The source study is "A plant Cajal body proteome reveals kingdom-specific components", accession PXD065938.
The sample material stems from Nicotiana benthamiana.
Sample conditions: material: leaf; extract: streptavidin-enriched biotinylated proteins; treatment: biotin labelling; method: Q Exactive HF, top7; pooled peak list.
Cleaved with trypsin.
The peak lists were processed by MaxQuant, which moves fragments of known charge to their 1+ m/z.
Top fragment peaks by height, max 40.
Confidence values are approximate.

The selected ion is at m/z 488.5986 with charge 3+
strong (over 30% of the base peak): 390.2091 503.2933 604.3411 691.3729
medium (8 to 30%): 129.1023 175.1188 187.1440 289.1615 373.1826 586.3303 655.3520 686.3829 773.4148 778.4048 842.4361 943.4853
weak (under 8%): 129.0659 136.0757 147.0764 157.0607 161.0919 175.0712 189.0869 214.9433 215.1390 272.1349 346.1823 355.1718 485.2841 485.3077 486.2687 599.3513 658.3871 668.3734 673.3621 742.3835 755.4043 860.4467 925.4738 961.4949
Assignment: KKLDGGSSSTLTNR
Match confidence: 99%
Modified residues: none | Monoisotopic mass: 1462.7740 Da | Error: +0.0 ppm | Backbone bonds with an ion: 10 of 13 | Protein match: Peptide-N4-(N-acetyl-beta- glucosaminyl)asparagine amidase A-like (LOC104220039, A0A1U7W3D8) | Observed mass: 1462.774 Da
Annotation:
b2^2 129.1023
internal-SS-CO 147.0764
internal-SS-H2O 157.0607
internal-ST-CO 161.0919
internal-SS 175.0712
y1 175.1188
internal-TL-CO 187.1440
internal-ST 189.0869
internal-TL 215.1390
y2-NH3 272.1349
y2 289.1615
y3-NH3 373.1826
y3 390.2091
y4-H2O 485.2841
b4 485.3077
y4-NH3 486.2687
y4 503.2933
y5-H2O 586.3303
b6 599.3513
y5 604.3411
a7 658.3871
b7-H2O 668.3734
y6-H2O 673.3621
b7 686.3829
y6 691.3729
b8-H2O 755.4043
b8 773.4148
y7 778.4048
b9-H2O 842.4361
b9 860.4467
b10-H2O 943.4853
b10 961.4949